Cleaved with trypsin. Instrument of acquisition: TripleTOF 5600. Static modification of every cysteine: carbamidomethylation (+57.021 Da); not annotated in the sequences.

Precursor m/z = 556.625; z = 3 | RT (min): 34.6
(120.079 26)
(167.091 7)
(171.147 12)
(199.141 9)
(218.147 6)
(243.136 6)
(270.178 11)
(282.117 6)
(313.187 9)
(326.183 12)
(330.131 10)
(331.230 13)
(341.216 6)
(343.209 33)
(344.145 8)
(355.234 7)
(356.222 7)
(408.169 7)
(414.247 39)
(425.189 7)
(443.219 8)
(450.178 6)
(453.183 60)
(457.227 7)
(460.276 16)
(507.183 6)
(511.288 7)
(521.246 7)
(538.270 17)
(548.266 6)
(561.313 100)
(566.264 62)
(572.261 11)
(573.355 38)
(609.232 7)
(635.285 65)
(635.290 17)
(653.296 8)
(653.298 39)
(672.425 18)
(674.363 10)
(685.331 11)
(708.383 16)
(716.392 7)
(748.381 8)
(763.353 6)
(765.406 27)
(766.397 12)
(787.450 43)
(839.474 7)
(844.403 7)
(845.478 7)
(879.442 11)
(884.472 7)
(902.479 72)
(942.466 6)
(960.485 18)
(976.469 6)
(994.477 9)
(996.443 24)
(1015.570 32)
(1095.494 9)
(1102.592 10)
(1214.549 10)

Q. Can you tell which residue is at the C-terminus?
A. It is arginine (R).

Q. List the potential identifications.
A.
* VVAALGYDNGFFAPAR, 99%

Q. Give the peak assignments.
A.
* 343.209 = y3 +PAR
* 414.247 = y4 +A
* 561.313 = y5 +F
* 708.383 = y6 +F
* 765.406 = y7 +G
* 879.442 = y8 +N
* 994.477 = y9 +D
* 1214.549 = y11 +GY
* 199.141 = b2 +VV
* 270.178 = b3 +A
* 341.216 = b4 +A
* 960.485 = b10
* 326.183 = y3-NH3
* 748.381 = y7-NH3
* 976.469 = y9-H2O
* 942.466 = b10-H2O
* 171.147 = a2
* 313.187 = AALG internal
* 355.234 = VAAL internal
* 120.079 = imm F

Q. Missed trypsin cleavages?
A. It has none.

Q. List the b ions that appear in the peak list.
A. b2, b3, b4 and b10.

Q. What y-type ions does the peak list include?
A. y3, y4, y5, y6, y7, y8, y9 and y11.